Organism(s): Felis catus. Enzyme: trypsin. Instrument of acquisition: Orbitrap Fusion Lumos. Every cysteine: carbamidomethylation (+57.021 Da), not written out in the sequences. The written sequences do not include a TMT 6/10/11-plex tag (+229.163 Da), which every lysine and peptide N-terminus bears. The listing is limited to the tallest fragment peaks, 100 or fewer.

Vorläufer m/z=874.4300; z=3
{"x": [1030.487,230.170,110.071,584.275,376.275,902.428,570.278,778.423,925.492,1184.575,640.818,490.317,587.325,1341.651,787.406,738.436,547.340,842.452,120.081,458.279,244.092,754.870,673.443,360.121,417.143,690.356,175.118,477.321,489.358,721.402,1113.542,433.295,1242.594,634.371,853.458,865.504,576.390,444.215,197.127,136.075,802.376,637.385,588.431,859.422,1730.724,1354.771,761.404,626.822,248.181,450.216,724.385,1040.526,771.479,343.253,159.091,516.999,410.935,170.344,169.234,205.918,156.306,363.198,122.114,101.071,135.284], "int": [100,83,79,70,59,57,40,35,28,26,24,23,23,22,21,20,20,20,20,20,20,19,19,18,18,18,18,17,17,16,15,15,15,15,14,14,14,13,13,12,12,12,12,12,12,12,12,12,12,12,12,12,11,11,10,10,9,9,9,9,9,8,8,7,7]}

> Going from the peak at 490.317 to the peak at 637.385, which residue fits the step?
The residue mass of phenylalanine (F) is 147.068, which matches the gap of 147.068.

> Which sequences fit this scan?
{"LDEAEDQHLVEMEDTFNK": "99%"}

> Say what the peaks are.
ion	m/z
imm Q	101.071
imm H	110.071
imm F	120.081
cleaved tag	230.170
internal-DQ	244.092
b1	343.253
y1	376.275
b2	458.279
y2	490.317
b8++	584.275
b3	587.325
y3	637.385
b9++	640.818
b10++	690.356
y4-NH3	721.402
y4	738.436
b11++	754.870
b5	787.406
y5	853.458
b6	902.428
b7	1030.487
y7	1113.542
y8	1242.594
y9	1341.651

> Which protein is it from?
CAP-Gly domain-containing protein (CLIP1, A0ABI8AHE6), residues 671 to 688.

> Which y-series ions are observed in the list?
y1, y2, y3, y4, y5, y7, y8 and y9.